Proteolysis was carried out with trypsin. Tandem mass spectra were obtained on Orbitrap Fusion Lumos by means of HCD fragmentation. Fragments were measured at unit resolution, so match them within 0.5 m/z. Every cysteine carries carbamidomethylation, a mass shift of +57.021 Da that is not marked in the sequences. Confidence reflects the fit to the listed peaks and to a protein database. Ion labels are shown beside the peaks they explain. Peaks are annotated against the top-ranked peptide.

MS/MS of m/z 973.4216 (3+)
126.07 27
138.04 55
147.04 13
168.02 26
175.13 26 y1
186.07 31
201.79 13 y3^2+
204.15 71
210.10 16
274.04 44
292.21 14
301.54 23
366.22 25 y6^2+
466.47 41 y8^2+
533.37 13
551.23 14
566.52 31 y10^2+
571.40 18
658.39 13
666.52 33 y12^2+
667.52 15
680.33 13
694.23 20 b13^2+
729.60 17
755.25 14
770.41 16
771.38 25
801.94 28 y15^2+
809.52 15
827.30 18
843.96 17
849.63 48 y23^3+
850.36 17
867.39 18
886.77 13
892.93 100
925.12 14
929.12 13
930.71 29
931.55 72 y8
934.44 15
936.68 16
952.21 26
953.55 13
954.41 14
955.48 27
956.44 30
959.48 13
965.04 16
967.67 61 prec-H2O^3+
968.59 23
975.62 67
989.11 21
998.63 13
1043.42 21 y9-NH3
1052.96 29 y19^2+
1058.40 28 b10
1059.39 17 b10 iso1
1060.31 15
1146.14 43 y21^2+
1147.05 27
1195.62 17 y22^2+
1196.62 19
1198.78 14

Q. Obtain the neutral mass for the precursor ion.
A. Take the m/z, subtract 1.00728, multiply what remains by 3, and you get 2917.243 Da.

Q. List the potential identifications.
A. GGEERVGEEDEEAAEAEAEAEEAERAR (99%)

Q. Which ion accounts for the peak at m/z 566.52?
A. The ion at m/z 566.52 is y10^2+, corresponding to the last 10 residues (AEAEEAERAR), charge 2+.

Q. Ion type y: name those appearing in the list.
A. y1, y3, y6, y8, y10, y12, y15, y19, y21, y22 and y23.